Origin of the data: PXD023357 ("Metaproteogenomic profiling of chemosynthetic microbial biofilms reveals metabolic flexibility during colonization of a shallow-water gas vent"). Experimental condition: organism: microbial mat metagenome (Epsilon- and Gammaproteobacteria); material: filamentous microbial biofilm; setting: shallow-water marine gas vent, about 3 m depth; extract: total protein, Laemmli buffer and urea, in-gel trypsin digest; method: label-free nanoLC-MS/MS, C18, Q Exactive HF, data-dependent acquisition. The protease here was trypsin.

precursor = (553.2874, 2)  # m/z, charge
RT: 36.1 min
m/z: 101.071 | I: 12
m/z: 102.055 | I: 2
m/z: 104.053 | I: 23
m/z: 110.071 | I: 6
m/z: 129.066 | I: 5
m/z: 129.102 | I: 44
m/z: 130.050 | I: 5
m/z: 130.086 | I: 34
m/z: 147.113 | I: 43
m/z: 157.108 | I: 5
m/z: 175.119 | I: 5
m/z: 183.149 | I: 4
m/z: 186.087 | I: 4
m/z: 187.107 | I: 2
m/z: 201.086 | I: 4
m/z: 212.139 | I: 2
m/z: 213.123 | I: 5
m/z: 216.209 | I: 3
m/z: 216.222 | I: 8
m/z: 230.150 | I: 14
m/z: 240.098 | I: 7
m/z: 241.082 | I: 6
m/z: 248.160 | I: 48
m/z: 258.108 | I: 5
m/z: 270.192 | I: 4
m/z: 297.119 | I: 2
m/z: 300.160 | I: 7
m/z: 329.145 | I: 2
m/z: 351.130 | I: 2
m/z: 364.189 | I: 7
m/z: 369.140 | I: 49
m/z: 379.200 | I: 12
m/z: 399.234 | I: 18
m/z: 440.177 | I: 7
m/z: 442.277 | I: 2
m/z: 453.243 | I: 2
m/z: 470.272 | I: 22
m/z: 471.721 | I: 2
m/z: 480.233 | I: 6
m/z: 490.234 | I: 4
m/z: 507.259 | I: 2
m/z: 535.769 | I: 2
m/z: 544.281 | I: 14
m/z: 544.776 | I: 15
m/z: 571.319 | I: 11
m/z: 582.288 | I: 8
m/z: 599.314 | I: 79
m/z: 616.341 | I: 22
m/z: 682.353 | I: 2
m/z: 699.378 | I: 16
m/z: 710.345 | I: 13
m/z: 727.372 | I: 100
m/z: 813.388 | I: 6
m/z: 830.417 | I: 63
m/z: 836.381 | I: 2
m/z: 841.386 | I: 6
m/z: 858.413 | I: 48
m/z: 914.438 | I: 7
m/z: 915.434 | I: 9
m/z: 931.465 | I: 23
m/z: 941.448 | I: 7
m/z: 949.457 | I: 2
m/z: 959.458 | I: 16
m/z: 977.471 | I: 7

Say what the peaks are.
b6 727.372, b5 599.314, a7 830.417, b7 858.413, y2 248.160, y1-H2O 129.102, y1 147.113, y1-NH3 130.086, Imm-M 104.053, a8 931.465, b4 470.272, b3 399.234, b8 959.458, a6 699.378, parent-NH3 2+ 544.776, y2-H2O 230.150, parent-H2O 2+ 544.281, b6-NH3 710.345, y3 379.200, Imm-Q 101.071, a5 571.319, b5-NH3 582.288, b8-H2O 941.448, int. EQ-H2O 240.098, b6 2+ 364.189, b5 2+ 300.160, b7-NH3 841.386, b8 2+ 480.233, int. EQ 258.108, y4-NH3 490.234, int. EA 201.086, b2 270.192, Imm-E 102.055, b4-NH3 453.243, a4 442.277, y8 949.457, y7 836.381, y4 507.259, b8-NH3 2+ 471.721, int. AEQ 329.145

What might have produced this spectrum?
RIEAEQMTK (0.99)